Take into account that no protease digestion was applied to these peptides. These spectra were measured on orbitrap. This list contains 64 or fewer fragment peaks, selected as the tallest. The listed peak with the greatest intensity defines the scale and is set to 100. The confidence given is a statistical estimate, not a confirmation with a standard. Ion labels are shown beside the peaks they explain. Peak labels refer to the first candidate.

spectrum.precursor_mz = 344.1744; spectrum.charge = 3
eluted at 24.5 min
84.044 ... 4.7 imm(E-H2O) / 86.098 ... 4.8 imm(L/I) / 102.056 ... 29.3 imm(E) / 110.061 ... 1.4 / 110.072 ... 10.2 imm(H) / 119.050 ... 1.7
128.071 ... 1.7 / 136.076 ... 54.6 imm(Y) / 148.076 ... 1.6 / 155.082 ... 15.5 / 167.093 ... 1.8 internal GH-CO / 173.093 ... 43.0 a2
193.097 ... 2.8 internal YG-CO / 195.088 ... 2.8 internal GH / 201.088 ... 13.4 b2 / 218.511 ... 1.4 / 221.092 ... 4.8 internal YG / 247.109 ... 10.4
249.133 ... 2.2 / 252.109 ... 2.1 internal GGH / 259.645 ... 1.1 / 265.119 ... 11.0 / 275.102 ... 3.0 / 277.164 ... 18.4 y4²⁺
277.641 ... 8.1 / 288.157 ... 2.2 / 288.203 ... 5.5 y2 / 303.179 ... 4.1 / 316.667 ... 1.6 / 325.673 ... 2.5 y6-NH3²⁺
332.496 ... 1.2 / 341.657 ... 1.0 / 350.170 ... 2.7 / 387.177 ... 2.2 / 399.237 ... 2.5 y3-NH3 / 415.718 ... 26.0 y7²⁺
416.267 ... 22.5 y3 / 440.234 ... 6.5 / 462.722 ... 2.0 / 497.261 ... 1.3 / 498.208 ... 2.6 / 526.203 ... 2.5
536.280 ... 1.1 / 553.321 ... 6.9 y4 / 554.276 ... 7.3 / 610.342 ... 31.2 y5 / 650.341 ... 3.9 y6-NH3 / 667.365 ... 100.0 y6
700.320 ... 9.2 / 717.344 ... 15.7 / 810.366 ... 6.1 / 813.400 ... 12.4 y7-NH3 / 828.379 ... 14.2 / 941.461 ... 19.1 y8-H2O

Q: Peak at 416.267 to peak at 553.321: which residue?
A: The gap equals 137.054 and corresponds to histidine (H), which has a residue mass of 137.059.

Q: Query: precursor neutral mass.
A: 1029.501 Da, found by subtracting 1.00728 from the m/z and multiplying the difference by 3.

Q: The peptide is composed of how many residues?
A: 9 amino acid residues.

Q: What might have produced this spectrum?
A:
#1 AEYGGHQRL: 0.99

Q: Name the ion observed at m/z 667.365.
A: The annotation at m/z 667.365 is y6, which stands for the last 6 residues (GGHQRL), charge 1+.

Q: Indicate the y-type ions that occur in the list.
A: y2, y3, y4, y5, y6 and y7.